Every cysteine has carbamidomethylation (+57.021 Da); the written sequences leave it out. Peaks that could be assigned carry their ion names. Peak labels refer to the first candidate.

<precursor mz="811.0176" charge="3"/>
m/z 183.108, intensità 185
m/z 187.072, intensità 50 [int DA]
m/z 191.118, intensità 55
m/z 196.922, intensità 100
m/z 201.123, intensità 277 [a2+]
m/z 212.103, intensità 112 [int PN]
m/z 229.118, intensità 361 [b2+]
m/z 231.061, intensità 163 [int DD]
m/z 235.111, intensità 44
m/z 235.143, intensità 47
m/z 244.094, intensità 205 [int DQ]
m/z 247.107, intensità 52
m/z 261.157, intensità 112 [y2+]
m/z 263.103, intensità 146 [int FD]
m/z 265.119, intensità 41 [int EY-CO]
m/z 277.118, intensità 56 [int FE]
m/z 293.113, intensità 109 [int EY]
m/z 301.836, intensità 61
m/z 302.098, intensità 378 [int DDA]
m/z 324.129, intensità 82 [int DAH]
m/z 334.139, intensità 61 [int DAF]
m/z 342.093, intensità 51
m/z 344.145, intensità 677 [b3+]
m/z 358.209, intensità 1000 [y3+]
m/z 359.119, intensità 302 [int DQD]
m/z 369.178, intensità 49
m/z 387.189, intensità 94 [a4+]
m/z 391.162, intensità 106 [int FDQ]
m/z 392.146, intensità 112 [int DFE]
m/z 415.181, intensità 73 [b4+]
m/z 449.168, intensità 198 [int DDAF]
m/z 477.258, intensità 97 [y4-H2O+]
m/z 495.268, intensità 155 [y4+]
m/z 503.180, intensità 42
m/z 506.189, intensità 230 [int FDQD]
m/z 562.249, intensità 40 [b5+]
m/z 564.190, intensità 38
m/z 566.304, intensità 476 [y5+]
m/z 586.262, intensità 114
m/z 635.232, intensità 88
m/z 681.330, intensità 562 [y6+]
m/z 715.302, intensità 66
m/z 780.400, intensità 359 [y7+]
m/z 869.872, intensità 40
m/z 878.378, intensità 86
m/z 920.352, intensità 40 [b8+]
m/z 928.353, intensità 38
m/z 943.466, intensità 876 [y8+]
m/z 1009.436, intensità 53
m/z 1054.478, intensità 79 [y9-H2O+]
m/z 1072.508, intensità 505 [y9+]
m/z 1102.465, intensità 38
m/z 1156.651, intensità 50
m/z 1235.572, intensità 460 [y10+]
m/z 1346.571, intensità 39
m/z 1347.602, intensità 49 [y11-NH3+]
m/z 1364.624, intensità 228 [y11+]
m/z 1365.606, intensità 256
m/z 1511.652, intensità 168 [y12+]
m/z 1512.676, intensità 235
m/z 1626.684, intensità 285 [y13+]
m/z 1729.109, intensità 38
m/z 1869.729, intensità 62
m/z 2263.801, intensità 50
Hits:
  IDDAFDQDFEYEYVDAHPNK, 0.99
Modifications: none
Cleavages seen: 16 of 19
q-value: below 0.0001
From protein: Beta-lactamase-like protein (SMACR_01340, A0A8S8ZW49)
Taxon: Sordaria macrospora
Neutral mass: 2430.031 Da

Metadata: This sample is of Sordaria macrospora origin. Sample conditions: strain: R19027 (wild type); genotype: wild type; genome: PRJNA391581; material: mycelium; time: 7 days; medium: BMM liquid medium; method: trypsin digestion, pH 8. Peptides were produced with trypsin as the protease.